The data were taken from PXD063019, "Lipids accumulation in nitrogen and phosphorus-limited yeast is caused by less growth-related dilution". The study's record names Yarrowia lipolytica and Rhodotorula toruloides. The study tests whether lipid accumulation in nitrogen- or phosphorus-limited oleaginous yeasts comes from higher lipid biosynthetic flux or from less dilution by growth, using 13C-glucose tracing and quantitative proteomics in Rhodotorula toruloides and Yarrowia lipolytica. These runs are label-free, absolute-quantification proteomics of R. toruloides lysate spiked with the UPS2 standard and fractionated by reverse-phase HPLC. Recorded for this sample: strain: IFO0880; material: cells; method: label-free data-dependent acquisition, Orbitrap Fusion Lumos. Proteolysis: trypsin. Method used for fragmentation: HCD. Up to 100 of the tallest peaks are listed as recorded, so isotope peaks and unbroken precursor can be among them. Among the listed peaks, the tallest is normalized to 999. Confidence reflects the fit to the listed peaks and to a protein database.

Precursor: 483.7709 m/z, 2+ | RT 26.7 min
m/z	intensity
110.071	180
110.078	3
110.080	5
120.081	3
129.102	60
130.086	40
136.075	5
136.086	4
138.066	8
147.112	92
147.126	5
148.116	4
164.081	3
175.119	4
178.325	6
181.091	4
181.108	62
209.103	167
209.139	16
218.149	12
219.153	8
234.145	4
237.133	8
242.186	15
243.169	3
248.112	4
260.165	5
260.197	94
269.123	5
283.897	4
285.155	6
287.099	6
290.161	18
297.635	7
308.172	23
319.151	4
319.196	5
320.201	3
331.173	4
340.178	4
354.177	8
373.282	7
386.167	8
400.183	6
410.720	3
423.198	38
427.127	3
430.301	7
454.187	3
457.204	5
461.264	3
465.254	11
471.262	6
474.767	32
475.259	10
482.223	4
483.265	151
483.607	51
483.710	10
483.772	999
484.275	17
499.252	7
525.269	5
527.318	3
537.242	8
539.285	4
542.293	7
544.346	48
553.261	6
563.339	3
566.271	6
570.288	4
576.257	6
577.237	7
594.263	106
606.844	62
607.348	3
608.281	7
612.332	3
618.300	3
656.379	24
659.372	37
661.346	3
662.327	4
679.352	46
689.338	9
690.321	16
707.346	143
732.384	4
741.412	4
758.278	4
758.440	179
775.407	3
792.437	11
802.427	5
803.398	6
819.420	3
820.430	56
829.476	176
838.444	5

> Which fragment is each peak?
147.11 y1 +K, 260.20 y2 +L, 373.28 y3 +I, 430.30 y4 +G, 544.35 y5 +N, 659.37 y6 +D, 758.44 y7 +V, 829.48 y8 +A, 209.10 b2 +HA, 308.17 b3 +V, 423.20 b4 +D, 537.24 b5 +N, 269.12 b5(2+), 594.26 b6 +G, 297.64 b6(2+), 707.35 b7 +I, 354.18 b7(2+), 820.43 b8 +L, 410.72 b8(2+), 129.10 y1-18, 130.09 y1-17, 242.19 y2-18, 243.17 y2-17, 527.32 y5-17, 741.41 y7-17, 290.16 b3-18, 576.26 b6-18, 577.24 b6-17, 689.34 b7-18, 690.32 b7-17, 802.43 b8-18, 803.40 b8-17, 181.11 a2, 566.27 a6, 679.35 a7, 792.44 a8, 474.77 prec-18(2+), 475.26 prec-17(2+), 483.77 prec(2+), 285.16 internal NGI, 287.10 internal DNG, 386.17 internal VDNG, 400.18 internal AVDN, 110.07 Imm-H, 148.12 y1 iso1, 484.28 prec(2+) iso1

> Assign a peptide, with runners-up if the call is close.
* HAVDNGILK - 99%

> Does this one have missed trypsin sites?
Missed cleavages: none.

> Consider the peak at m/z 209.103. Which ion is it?
Assignment for m/z 209.103: b2, i.e. the first 2 residues (HA), charge 1+.